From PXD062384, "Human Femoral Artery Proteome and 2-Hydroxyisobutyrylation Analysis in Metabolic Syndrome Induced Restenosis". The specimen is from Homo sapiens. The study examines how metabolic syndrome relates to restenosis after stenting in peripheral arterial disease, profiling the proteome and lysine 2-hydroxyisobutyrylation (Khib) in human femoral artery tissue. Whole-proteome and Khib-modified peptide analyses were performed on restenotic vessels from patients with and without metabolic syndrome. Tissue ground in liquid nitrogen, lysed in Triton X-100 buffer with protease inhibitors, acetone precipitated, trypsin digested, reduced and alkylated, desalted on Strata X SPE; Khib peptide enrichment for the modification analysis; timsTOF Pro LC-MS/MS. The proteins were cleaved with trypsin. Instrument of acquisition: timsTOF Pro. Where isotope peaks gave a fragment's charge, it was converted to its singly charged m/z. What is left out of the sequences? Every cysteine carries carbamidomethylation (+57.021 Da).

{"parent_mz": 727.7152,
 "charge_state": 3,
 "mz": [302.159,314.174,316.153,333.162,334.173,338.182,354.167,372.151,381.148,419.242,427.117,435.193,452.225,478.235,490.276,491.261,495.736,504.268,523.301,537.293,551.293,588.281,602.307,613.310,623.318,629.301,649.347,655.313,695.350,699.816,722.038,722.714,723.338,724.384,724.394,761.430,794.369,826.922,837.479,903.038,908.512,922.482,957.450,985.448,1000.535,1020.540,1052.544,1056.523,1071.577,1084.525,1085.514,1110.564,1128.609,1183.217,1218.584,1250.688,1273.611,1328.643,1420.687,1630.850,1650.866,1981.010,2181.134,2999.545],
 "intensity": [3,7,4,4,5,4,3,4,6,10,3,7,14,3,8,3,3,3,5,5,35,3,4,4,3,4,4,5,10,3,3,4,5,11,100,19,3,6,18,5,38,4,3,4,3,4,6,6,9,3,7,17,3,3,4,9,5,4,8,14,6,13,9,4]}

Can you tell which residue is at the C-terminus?
Arginine, symbol R.

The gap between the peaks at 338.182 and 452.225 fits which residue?
Gap of 114.043 observed, consistent with residue mass 114.043 for asparagine (N).

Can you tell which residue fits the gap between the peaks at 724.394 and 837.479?
Gap 113.085: leucine or isoleucine (L/I), residue mass 113.084.

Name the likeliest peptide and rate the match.
VTHNVPIYEGYALPHAIMR
Confidence: 99%
Runners-up: nothing close

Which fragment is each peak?
y5^2 = 314.174, b3 = 338.182, y3 = 419.242, b4-17 = 435.193, b4 = 452.225, y4 = 490.276, a5 = 523.301, b5 = 551.293, p-17^3 = 722.038, internal PIYEGY = 723.338, y6 = 724.394, b7 = 761.430, y7 = 837.479, y8 = 908.512, y16^2 = 922.482, y9 = 1071.577, b10 = 1110.564, y10 = 1128.609, b11 = 1273.611, y12 = 1420.687, y14 = 1630.850, y17 = 1981.010, p = 2181.134